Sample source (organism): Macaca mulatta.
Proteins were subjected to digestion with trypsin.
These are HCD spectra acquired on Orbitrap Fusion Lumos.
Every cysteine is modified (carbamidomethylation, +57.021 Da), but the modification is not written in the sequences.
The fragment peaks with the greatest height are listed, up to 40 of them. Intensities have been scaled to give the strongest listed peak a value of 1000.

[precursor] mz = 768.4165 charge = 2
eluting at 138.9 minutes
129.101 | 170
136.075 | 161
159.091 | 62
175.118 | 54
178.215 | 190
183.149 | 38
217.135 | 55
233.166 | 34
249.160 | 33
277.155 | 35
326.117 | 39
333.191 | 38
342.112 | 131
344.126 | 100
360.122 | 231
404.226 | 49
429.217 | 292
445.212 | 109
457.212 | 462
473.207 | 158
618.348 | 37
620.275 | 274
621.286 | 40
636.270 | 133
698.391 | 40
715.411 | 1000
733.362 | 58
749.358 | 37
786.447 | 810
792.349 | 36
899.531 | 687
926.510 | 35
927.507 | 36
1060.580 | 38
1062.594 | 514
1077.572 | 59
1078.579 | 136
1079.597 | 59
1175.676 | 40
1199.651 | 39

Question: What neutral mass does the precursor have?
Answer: Subtract 1.00728 from the m/z and multiply the result by 2: 1534.818 Da.

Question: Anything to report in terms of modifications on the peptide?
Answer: Negative.

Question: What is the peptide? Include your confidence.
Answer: QTMIYLAPTLAASR
Probability: 99%

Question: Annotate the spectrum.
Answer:
mz,ion
136.08,Imm-Y
175.12,y1
249.16,int IY-CO
277.16,int IY
333.19,y3
344.13,b3-NH3
404.23,y4
457.21,b4-NH3
620.28,b5-NH3
715.41,y7
733.36,b6-NH3
786.45,y8
899.53,y9
1062.59,y10
1175.68,y11

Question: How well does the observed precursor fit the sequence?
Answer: The m/z should be 768.4162 in theory, so the error is +0.5 ppm.

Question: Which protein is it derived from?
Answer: Complement C4-B preproprotein (C4B, H9YW54), residues 1013 to 1026; the same sequence is also encoded elsewhere (other genes: 4).

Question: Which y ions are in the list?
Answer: y1, y3, y4, y7, y8, y9, y10 and y11.